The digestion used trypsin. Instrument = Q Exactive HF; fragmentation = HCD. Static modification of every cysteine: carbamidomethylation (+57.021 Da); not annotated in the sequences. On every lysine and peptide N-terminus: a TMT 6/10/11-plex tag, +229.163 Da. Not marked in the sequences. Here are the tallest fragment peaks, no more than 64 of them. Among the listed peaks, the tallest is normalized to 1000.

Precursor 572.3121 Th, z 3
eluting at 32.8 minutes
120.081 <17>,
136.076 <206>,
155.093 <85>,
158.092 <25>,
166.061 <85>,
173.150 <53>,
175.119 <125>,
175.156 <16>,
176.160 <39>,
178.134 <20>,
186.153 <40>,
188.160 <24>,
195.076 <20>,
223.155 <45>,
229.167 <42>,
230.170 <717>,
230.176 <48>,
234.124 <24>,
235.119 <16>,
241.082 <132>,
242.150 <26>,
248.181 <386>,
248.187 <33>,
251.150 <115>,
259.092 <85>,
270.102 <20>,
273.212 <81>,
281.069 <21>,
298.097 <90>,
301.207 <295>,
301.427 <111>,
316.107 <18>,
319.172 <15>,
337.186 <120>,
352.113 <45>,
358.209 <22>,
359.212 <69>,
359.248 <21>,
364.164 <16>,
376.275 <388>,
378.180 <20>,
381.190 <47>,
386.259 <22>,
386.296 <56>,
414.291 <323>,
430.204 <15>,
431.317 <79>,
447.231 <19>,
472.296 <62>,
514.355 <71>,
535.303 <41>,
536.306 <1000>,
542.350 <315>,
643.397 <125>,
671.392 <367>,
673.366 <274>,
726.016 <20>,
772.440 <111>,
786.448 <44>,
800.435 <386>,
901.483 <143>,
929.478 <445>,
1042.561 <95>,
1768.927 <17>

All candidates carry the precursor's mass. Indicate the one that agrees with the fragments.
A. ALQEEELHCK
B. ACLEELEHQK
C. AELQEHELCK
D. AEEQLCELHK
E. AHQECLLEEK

It is A, ALQEEELHCK. Matches (b and y ions) = 12 for A, 2 for B, 5 for C, 3 for D and 2 for E.

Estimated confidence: high
Peaks accounted for: int. LH-CO at 223.16 | cleaved tag at 230.17 | int. EE-H2O at 241.08 | int. LQ at 242.15 | int. LH at 251.15 | int. EE at 259.09 | int. HC-CO at 270.10 | a1 at 273.21 | int. HC at 298.10 | b1 at 301.21 | y3++ at 337.19 | y1-NH3 at 359.25 | y1 at 376.28 | a2 at 386.30 | b2 at 414.29 | a3 at 514.36 | y2 at 536.31 | b3 at 542.35 | a4 at 643.40 | b4 at 671.39 | y3 at 673.37 | a5 at 772.44 | y4 at 786.45 | b5 at 800.44 | a6 at 901.48 | b6 at 929.48 | b7 at 1042.56